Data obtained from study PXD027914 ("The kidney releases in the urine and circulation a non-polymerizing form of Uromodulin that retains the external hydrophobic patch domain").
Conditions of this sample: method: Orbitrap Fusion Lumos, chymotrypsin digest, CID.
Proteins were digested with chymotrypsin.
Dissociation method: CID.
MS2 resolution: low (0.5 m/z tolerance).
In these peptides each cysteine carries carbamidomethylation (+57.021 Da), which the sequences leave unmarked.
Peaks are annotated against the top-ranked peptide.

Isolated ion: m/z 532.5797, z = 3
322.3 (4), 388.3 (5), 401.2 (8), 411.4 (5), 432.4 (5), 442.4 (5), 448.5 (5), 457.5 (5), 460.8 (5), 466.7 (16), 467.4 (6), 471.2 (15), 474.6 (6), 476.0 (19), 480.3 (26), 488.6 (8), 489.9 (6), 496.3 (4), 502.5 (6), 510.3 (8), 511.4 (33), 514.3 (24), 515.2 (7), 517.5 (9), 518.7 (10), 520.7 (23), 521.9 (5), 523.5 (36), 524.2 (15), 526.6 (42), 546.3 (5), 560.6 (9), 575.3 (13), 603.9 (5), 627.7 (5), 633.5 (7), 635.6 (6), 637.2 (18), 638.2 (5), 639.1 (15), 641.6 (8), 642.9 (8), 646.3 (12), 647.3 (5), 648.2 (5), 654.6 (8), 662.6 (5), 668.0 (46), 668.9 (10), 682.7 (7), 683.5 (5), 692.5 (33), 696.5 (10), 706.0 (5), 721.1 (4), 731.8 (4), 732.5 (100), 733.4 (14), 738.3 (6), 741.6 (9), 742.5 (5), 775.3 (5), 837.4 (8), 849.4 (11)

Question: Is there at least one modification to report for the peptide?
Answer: No.

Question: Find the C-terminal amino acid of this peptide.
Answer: Tryptophan [W].

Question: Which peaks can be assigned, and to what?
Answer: 388.3 [y(6)²⁺], 466.7 [b(8)-H2O²⁺], 476.0 [b(8)²⁺ or y(3)], 480.3 [y(8)²⁺], 511.4 [b(9)²⁺], 526.6 [prec-H2O³⁺], 575.3 [y(4)], 637.2 [b(5)], 638.2 [b(5)+i], 639.1 [b(11)²⁺], 646.3 [y(5)], 647.3 [y(5)+i], 696.5 [b(12)²⁺], 775.3 [y(6)]

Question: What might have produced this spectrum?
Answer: {"HWPSEPSEAVRDW": "99%"}

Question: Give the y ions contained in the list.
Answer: y4, y5, y6 and y8.

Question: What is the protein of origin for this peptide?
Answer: Dystroglycan 1 (DAG1, Q14118), residues 30 to 42.

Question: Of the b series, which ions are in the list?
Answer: b5, b9, b11 and b12.

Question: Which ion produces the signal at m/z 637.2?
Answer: That's b(5) at m/z 637.2, in other words the first 5 residues (HWPSE), charge 1+.